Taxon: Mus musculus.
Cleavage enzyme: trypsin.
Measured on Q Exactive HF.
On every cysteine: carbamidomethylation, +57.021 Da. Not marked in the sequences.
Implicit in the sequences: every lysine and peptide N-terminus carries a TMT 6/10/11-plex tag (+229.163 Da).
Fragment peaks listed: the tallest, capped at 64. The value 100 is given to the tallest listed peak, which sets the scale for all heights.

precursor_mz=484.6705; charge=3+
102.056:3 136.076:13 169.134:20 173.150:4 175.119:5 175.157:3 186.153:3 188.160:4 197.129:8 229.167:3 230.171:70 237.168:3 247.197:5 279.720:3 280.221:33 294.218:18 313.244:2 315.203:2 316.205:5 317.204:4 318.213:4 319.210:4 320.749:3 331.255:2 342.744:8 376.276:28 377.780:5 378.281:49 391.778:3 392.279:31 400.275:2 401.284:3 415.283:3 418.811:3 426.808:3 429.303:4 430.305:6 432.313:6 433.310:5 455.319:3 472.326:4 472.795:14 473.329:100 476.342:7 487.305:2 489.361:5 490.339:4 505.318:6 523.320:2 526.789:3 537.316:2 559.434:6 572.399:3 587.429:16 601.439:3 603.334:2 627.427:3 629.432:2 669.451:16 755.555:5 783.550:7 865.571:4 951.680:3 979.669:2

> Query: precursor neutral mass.
1450.990 Da, the result of (m/z minus 1.00728) times 3.

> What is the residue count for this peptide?
Residue count: 7.

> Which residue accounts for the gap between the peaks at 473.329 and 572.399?
That is a gap of 99.070, so it matches valine (V) (residue mass 99.068).

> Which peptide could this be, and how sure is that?
KPVPVPK [99%]

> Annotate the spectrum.
int. PV-CO at 169.13, int. PV at 197.13, cleaved tag at 230.17, y2^2 at 237.17, b1^2 at 294.22, b2^2 at 342.74, y1 at 376.28, b3^2 at 392.28, y2-H2O at 455.32, y2 at 473.33, b5^2 at 490.34, a1 at 559.43, y3 at 572.40, b1 at 587.43, y4 at 669.45, a3 at 755.56, b3 at 783.55, y6 at 865.57, a5 at 951.68, b5 at 979.67

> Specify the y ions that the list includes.
y1, y2, y3, y4 and y6.

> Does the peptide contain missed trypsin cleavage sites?
The peptide contains none.

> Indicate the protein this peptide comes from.
Titin (Ttn, A2ASS6), residues 10867 to 10873.